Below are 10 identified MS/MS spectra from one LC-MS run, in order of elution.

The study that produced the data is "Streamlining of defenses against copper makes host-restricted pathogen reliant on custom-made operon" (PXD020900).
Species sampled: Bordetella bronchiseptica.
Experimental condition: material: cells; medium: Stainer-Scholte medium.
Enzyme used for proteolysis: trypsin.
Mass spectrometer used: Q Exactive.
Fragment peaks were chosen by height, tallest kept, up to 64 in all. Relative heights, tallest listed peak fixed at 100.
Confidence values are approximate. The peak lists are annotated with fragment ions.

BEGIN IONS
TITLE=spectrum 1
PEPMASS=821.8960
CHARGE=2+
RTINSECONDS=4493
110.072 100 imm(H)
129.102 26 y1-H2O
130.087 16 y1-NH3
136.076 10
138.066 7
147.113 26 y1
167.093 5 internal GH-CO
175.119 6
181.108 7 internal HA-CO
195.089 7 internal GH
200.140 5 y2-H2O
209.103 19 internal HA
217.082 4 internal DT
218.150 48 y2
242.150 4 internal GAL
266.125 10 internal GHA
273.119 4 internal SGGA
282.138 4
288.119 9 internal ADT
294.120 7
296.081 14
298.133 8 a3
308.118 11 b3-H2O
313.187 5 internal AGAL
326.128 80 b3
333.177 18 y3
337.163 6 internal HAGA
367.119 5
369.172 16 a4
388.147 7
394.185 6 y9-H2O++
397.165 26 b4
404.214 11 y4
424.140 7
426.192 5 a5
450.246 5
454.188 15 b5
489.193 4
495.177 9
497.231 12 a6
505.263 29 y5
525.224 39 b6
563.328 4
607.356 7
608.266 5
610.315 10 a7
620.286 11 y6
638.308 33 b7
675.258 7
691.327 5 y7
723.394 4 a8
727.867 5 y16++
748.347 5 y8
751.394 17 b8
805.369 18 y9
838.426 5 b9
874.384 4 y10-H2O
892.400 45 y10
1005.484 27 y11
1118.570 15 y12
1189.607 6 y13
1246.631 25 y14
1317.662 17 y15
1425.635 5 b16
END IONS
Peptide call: MGHAGALISGGADTADAK 99%

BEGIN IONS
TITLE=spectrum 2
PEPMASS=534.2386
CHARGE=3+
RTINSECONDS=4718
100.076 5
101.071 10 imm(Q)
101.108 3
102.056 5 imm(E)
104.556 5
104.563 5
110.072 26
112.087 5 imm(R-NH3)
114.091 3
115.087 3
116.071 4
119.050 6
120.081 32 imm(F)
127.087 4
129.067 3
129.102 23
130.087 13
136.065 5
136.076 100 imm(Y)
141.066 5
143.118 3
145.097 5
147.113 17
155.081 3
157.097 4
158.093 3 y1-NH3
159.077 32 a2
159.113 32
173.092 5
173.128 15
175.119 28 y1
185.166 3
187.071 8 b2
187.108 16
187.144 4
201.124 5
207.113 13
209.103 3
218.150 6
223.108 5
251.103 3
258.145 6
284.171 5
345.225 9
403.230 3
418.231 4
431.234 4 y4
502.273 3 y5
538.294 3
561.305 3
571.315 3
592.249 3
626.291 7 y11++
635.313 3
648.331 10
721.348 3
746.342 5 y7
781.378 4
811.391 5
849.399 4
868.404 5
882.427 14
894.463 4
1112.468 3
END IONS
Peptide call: DAYSFDRDEAGAQR 90%

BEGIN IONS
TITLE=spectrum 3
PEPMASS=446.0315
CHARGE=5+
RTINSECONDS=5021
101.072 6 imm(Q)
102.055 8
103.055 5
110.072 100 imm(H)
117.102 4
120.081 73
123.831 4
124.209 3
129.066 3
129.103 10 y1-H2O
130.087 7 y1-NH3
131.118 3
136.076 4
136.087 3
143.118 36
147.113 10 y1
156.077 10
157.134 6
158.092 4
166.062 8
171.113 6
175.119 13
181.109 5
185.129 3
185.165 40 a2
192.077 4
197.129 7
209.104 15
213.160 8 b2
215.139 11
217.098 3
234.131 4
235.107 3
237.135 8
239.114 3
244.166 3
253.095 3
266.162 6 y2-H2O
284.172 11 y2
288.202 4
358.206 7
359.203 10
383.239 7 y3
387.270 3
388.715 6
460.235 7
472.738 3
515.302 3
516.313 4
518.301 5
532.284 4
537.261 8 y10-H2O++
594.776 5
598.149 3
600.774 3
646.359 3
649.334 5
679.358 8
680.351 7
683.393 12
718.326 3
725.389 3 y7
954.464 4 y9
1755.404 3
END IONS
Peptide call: VIAVQDHTGTIHNDGGLDVHK 90%

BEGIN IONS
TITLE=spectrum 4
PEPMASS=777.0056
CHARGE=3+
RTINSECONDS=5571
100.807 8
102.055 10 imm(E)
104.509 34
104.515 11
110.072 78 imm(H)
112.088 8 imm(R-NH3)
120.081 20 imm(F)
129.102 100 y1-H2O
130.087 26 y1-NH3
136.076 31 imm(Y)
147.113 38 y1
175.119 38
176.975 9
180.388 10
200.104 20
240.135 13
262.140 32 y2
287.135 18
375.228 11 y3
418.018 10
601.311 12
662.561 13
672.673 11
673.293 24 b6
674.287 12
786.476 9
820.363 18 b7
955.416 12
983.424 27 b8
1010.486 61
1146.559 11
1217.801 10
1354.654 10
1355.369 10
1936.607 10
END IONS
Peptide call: TREGNDFYHEM(+15.99)EESNVLDK 90%

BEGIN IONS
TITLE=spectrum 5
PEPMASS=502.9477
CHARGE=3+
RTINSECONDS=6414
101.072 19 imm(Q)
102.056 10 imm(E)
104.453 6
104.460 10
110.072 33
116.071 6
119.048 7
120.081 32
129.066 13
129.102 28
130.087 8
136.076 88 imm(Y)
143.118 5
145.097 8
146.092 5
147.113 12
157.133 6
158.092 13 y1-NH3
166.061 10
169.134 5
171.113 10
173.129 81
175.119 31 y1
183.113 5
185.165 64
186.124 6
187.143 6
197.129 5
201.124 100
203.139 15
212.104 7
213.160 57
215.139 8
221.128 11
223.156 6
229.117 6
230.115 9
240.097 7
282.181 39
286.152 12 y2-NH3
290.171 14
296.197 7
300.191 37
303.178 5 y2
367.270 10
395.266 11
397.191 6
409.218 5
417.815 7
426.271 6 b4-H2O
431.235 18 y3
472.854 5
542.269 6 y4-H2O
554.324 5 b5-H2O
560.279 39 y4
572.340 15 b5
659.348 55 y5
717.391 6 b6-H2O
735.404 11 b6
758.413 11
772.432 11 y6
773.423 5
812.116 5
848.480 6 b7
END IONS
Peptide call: KTLTQYLVEQQR 99%

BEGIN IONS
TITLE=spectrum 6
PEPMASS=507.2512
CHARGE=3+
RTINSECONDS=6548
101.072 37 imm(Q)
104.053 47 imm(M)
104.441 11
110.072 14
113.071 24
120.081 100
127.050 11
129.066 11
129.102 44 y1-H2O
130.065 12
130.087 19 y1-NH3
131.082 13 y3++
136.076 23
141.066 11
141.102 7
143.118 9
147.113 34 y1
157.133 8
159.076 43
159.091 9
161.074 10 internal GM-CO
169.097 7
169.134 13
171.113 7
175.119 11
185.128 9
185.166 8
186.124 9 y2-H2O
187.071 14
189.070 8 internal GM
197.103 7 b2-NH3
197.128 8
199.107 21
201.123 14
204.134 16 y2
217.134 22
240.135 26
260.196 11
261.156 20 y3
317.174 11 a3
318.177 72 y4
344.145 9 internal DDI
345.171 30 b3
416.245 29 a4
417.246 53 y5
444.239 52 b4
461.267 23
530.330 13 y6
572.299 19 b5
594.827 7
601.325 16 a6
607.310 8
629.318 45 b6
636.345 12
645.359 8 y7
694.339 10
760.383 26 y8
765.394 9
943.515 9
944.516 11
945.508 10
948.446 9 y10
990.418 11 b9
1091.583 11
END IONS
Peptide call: RGMVQGMDDIVGGGK 99%

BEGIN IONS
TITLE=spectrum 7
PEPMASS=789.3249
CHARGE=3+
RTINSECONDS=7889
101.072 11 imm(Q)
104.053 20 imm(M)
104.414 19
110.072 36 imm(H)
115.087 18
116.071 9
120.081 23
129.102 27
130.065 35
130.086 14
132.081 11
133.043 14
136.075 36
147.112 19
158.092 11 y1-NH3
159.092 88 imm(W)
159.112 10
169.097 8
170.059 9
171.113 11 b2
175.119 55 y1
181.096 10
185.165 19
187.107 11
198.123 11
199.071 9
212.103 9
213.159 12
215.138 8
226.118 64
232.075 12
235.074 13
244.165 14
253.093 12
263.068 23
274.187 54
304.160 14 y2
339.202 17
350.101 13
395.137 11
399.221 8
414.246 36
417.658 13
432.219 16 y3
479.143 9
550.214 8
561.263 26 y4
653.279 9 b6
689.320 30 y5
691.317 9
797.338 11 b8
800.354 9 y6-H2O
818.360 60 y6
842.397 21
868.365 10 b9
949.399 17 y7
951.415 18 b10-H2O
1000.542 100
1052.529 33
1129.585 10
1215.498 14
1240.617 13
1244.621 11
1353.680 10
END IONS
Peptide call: LGETHDGSATM(+15.99)DWMEQEQER 85%; alternatively LGETHDGSATMDWM(+15.99)EQEQER 10%

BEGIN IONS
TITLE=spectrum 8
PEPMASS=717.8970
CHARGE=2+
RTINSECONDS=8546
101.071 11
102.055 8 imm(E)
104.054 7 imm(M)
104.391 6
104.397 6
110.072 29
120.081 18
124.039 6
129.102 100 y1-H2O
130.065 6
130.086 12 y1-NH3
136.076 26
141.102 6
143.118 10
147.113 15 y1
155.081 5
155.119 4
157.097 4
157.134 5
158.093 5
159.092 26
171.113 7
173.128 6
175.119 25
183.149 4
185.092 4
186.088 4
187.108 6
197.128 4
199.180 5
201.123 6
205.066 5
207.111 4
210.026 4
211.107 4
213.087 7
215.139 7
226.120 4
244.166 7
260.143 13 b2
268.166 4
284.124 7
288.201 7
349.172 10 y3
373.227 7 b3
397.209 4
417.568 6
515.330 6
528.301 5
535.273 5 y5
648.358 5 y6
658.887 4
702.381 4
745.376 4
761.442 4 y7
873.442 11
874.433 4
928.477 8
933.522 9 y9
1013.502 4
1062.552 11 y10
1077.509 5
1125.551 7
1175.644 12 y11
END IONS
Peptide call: MKIETALLSVSDK 99%

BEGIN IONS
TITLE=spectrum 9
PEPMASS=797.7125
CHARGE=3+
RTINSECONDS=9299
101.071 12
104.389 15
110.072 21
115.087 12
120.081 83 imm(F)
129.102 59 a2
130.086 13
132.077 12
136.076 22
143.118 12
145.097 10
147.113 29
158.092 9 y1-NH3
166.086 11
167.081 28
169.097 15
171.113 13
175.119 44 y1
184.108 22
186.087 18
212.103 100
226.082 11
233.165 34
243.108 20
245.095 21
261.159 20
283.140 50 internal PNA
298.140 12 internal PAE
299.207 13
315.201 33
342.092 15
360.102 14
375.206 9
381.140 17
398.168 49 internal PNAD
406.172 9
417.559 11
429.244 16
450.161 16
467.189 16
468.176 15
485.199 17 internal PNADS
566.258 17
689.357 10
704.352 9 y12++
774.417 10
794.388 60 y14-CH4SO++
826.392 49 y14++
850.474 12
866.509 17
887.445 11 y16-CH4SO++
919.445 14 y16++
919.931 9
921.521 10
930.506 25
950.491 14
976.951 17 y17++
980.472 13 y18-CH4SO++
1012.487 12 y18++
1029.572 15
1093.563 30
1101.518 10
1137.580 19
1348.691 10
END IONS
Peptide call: GVPNADSVPM(+15.99)PAEVFSTESERR 90%
Probably mixed in: LFNQYGVM(+15.99)VVNPAK (2+, m/z 798.42): y1 at 147.11; b2 at 261.16; y3 at 315.20; b3 at 375.21; y4 at 429.24; y7 at 774.42; y9 at 930.51

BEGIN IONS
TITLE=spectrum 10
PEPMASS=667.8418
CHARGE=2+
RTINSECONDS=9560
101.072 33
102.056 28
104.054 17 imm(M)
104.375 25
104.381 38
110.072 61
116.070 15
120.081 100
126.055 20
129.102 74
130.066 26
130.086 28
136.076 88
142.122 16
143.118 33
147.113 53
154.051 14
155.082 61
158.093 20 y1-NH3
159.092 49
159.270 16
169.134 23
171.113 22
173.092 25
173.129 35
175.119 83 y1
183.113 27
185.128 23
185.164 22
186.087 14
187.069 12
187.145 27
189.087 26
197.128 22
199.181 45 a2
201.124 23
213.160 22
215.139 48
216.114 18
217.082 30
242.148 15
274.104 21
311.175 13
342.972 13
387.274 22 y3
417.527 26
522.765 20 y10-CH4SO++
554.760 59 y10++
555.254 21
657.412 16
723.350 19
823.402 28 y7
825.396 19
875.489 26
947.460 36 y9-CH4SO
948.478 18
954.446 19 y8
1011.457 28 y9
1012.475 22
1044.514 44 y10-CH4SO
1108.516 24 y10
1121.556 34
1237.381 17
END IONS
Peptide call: LLPGMSSM(+15.99)DVLR 95%